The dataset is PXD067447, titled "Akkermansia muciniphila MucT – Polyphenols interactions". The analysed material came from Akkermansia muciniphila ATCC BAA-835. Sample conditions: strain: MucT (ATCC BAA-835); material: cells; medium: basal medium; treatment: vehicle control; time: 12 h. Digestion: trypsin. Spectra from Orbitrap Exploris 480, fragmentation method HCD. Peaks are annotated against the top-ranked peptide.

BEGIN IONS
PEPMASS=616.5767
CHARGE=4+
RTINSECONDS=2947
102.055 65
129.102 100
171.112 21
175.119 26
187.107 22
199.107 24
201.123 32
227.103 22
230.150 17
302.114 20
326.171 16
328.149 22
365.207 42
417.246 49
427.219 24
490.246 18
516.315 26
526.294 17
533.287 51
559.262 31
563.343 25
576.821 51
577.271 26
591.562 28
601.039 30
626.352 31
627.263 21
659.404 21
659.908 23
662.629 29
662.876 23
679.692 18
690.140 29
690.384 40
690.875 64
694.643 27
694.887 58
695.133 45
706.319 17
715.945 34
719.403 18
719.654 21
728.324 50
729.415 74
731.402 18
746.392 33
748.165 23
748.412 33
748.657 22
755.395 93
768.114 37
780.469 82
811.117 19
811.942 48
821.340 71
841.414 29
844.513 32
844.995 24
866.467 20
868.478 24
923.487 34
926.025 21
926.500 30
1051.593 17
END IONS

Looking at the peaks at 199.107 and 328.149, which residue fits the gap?
The gap is 129.042, which matches glutamate (E), residue mass 129.043.

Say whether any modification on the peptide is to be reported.
No, nothing to report.

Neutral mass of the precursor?
Mass (neutral) 2462.278 Da, computed as (m/z − 1.00728) × 4.

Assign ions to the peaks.
- y1, 175.119
- y4, 533.287
- y6, 729.415
- y6++, 365.207
- y7, 866.467
- y8, 923.487
- y9, 1051.593
- y9++, 526.294
- y10++, 576.821
- y11++, 626.352
- y12++, 690.875
- y13++, 755.395
- y14++, 811.942
- y15++, 868.478
- y17+++, 679.692
- b2, 199.107
- b3, 328.149
- b4, 427.219
- b6, 728.324
- b7, 841.414
- y13-H2O++, 746.392
- a2, 171.112
- int. PEV, 326.171
- Imm-E, 102.055

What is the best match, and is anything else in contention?
TPEVWDILEEVTKGHPVMLNR
Estimated probability: 0.99

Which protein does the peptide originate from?
DNA-directed RNA polymerase subunit beta' (rpoC, B2UQY1), residues 409 to 429.

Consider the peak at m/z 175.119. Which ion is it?
Identity of m/z 175.119: y1 - the last residue (R), charge 1+.